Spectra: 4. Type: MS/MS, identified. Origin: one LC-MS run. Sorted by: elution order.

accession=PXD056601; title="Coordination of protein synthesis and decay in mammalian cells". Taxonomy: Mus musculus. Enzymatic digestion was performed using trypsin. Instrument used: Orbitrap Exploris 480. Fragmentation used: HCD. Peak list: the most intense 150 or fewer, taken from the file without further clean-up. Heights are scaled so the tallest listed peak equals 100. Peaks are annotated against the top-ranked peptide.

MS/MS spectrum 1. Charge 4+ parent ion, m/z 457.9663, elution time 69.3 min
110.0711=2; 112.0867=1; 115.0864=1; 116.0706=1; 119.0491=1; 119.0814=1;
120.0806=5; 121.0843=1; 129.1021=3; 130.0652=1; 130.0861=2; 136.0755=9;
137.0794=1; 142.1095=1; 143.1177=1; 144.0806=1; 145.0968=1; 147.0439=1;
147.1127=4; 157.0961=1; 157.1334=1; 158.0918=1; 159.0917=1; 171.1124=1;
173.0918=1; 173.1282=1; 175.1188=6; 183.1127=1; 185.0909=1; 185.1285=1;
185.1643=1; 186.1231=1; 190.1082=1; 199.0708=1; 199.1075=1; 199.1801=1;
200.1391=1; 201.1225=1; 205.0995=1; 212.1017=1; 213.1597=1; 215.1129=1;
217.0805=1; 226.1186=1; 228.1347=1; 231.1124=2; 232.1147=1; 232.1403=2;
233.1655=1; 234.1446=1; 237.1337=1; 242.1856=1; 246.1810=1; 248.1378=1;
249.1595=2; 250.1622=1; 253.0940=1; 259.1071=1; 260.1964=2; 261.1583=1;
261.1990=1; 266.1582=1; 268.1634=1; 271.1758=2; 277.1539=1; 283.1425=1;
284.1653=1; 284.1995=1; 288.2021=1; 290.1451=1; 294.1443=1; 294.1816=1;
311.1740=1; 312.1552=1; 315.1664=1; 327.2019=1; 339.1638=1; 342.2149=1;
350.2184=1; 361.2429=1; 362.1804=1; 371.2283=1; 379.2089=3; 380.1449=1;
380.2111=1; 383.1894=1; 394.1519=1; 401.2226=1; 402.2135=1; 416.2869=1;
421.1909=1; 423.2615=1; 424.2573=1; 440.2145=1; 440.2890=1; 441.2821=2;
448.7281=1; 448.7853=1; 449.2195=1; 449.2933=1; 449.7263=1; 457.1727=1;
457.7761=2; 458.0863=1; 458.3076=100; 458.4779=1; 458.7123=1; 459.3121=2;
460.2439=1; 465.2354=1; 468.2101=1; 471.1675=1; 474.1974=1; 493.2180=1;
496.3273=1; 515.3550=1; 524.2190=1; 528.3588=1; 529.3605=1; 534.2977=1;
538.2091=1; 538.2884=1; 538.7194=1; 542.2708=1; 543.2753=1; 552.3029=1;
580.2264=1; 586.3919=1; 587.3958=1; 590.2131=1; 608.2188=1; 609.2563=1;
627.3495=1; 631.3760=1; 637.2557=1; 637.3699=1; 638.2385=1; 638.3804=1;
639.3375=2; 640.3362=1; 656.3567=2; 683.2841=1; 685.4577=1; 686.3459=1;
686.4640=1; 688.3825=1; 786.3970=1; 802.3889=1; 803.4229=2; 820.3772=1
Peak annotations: immonium H (110.0711) | immonium R-NH3 (112.0867) | immonium F (120.0806) | immonium F isotope (121.0843) | immonium Y (136.0755) | immonium Y isotope (137.0794) | y(1)-NH3 (158.0918) | y(1) (175.1188) | a(2) (185.1643) | y(3) 2+ (190.1082) | b(2) (213.1597) | y(2)-NH3 (215.1129) | y(2) (232.1403) | int PPSG (339.1638) | b(3) (350.2184) | y(3)-NH3 (362.1804) | y(3) (379.2089) | y(3) isotope (380.2111) | int PPSGE (468.2101) | int HDMS (471.1675) | y(4) (542.2708) | y(4) isotope (543.2753) | b(7) (820.3772)
Top candidate: LVHDMSHPPSGEYFGR
Reliability: 0.90
Formula: C81H117N23O24S | Explained intensity: 17% | Backbone bonds with an ion: 7 of 15 | Stretches of unproven order: L1-V2, D4-H7, P8-E12
Likely also present: IFC[Carbamidomethyl]LVHK (2+, m/z 458.76): y(1) (147.1127) | b(2) (261.1583) | b(3) (421.1909) | y(4) (496.3273) | y(5) (656.3567) | y(6) (803.4229)

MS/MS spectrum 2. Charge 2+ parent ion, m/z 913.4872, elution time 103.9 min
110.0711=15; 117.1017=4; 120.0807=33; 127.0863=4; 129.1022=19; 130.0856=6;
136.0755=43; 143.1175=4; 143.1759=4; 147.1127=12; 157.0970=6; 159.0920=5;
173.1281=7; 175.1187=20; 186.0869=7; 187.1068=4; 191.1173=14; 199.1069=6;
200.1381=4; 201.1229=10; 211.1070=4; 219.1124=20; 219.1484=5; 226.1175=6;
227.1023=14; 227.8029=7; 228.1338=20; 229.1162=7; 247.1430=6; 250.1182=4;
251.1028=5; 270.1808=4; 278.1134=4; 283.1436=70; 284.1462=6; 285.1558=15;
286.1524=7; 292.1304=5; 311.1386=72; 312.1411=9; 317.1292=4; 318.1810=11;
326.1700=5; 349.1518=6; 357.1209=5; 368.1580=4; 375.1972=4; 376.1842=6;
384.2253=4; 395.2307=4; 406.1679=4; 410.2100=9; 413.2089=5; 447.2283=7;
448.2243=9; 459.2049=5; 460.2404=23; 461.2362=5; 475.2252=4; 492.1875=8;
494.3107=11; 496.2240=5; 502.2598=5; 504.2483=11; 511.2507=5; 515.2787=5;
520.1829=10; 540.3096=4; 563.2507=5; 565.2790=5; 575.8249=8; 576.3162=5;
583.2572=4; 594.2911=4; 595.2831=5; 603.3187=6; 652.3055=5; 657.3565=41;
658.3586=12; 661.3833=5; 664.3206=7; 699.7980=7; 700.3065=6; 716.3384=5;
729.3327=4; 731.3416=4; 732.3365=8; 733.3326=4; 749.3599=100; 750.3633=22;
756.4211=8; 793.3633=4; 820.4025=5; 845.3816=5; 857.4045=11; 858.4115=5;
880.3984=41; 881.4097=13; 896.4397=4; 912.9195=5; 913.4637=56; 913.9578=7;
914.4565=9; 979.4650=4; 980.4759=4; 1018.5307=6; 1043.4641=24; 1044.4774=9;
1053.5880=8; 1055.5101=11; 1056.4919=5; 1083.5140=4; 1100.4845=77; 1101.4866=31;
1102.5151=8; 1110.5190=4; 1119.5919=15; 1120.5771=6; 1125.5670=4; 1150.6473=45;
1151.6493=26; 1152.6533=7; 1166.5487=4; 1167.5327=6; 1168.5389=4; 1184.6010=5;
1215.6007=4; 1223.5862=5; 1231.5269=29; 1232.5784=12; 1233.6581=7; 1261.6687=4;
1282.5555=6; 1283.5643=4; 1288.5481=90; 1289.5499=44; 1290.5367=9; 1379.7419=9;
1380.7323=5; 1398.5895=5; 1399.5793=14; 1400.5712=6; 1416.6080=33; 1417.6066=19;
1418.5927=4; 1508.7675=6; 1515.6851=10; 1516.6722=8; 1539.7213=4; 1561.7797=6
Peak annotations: immonium F (120.0807) | y(1)-H2O (129.1022) | y(1)-NH3 (130.0856) | y(1) (147.1127) | a(2) (191.1173) | b(2) (219.1124) | b(3) (318.1810) | b(4) (447.2283) | y(4)-H2O (515.2787) | b(5) (594.2911) | y(5) (661.3833) | y(8) (1018.5307) | y(9) (1119.5919) | y(11) (1379.7419) | y(12) (1508.7675)
Top candidate: AFVEFLTDEIKEEKK
Reliability: 0.90
Formula: C84H132N18O27 | Explained intensity: 10% | Backbone bonds with an ion: 8 of 14 | Stretches of unproven order: A1-F2, D8-I10, K11-K14
Likely also present: YFVQGMGYMPSASMTR (2+, m/z 913.40): y(1) (175.1187) | b(2) (311.1386) | b(3) (410.2100) | y(5) (565.2790) | b(5) (595.2831) | y(6) (652.3055) | y(7) (749.3599) | y(8) (880.3984) | y(9) (1043.4641) | y(10) (1100.4845) | y(11) (1231.5269) | y(12) (1288.5481) | y(13) (1416.6080)

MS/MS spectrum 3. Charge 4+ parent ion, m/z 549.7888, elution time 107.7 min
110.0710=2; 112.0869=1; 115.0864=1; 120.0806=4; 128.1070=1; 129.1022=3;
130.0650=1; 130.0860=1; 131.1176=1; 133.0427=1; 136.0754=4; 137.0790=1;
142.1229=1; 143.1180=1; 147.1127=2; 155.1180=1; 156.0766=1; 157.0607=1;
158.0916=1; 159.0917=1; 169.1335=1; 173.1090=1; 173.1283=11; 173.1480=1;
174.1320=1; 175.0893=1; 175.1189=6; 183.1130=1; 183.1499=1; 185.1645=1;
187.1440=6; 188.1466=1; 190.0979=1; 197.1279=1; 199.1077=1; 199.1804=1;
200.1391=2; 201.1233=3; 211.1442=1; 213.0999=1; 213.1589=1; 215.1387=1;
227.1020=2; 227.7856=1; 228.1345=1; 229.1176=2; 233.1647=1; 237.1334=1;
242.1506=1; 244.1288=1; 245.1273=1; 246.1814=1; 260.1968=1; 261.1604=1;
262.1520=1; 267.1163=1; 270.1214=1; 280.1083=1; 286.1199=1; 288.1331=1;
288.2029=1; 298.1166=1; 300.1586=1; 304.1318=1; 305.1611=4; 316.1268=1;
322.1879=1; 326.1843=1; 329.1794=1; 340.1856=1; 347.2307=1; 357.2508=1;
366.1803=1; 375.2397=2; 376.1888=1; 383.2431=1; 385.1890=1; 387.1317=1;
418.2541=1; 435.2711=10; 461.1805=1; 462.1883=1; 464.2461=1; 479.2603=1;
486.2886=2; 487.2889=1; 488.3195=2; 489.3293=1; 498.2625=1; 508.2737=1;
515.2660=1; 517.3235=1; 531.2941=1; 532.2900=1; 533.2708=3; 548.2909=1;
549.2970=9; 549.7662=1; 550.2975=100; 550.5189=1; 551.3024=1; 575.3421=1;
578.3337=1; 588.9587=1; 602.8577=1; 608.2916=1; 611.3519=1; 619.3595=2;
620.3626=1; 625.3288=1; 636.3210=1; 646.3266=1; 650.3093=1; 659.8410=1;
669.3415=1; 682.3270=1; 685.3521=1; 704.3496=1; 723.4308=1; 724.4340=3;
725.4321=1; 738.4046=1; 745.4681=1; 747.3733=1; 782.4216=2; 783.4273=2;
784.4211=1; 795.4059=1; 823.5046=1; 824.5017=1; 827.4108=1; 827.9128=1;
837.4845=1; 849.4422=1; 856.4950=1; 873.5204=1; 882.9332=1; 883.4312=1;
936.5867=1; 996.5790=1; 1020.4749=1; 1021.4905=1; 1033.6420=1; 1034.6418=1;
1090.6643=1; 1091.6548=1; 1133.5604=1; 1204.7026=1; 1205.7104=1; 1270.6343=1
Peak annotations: immonium H (110.0710) | immonium F (120.0806) | y(1)-H2O (129.1022) | y(1)-NH3 (130.0860) | immonium C(cam) (133.0427) | y(1) (147.1127) | a(2) (187.1440) | a(2) isotope (188.1466) | b(2)-H2O (197.1279) | b(2) (215.1387) | y(2) (260.1968) | y(4) (486.2886) | y(4) isotope (487.2889) | b(9) 2+ (532.2900) | y(5) (646.3266) | b(11)-H2O 2+ (659.8410) | y(11) 2+ (704.3496) | y(6) (747.3733) | y(13) 2+ (827.4108) | y(13) 2+ isotope (827.9128) | y(14)-NH3 2+ (882.9332) | y(14)-NH3 2+ isotope (883.4312) | y(8) (1020.4749) | y(9) (1133.5604) | y(10) (1270.6343)
Top candidate: TLSLQFVHHIC[Carbamidomethyl]LTC[Carbamidomethyl]PEIK
Reliability: 0.99
Formula: C98H158N26O27S2 | Explained intensity: 11% | Backbone bonds with an ion: 11 of 17 | Stretches of unproven order: T1-L2, S3-Q5, F6-V7, C11-L12, P15-E16
Likely also present: TVSGVNGPLVILDHVK (3+, m/z 549.99): b(2) (201.1233) | y(2) (246.1814) | y(3) (383.2431) | y(5) (611.3519) | y(6) (724.4340) | y(7) (823.5046) | y(8) (936.5867) | y(9) (1033.6420) | y(10) (1090.6643) | y(11) (1204.7026)

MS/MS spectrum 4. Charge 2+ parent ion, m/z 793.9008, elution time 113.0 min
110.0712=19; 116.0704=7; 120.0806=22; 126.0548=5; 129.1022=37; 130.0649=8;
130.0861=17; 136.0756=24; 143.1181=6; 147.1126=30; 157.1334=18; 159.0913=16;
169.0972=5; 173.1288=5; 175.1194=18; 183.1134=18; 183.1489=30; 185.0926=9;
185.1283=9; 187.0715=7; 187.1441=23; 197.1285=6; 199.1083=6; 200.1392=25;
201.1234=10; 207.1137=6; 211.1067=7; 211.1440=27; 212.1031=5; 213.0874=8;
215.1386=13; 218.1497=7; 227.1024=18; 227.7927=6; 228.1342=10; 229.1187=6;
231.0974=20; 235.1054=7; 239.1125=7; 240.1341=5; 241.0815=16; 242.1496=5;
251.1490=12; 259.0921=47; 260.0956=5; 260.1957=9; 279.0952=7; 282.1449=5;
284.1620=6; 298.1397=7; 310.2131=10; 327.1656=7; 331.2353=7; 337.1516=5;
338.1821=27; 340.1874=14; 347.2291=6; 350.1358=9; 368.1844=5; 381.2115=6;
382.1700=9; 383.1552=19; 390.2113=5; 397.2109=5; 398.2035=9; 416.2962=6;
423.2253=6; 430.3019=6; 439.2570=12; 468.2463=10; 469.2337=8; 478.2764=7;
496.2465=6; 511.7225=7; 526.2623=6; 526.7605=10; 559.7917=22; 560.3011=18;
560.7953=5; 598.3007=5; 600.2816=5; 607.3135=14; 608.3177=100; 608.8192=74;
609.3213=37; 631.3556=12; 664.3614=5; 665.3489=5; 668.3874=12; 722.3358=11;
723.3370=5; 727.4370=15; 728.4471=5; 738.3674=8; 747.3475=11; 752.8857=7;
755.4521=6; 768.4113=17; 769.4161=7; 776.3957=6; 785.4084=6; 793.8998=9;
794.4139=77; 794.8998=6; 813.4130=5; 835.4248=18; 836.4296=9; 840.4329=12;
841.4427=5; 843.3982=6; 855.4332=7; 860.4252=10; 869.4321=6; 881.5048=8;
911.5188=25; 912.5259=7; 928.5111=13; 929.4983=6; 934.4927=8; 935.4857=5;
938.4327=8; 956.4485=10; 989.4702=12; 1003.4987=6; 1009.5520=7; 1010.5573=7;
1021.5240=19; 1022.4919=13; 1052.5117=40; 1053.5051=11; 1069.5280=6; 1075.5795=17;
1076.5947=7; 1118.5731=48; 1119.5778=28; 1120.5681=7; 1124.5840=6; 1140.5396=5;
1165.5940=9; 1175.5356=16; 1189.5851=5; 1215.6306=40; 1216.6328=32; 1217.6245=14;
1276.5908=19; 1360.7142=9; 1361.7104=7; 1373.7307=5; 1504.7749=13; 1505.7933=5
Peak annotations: y(1)-H2O (129.1022) | y(1)-NH3 (130.0861) | y(1) (147.1126) | a(2) (231.0974) | b(2)-H2O (241.0815) | b(2) (259.0921) | b(2) isotope (260.0956) | y(2) (260.1957) | int PPS (282.1449) | int PSV (284.1620) | int ELP (340.1874) | y(3) (347.2291) | int PPSV (381.2115) | b(4) (469.2337) | y(10) 2+ (559.7917) | y(5) (607.3135) | y(11) 2+ (608.3177) | y(11) 2+ isotope (608.8192) | int PPSVLD (609.3213) | y(6) (722.3358) | y(6) isotope (723.3370) | p 2+ (793.8998) | y(7) (835.4248) | y(7) isotope (836.4296) | y(8) (934.4927) | y(9) (1021.5240) | y(10) (1118.5731) | y(10) isotope (1119.5778) | y(11) (1215.6306) | y(11) isotope (1216.6328)
Top candidate: EELPPSVLDEMSLK
Reliability: 0.99
Formula: C69H115N15O25S | Explained intensity: 36% | Backbone bonds with an ion: 11 of 13 | Stretches of unproven order: E10-M11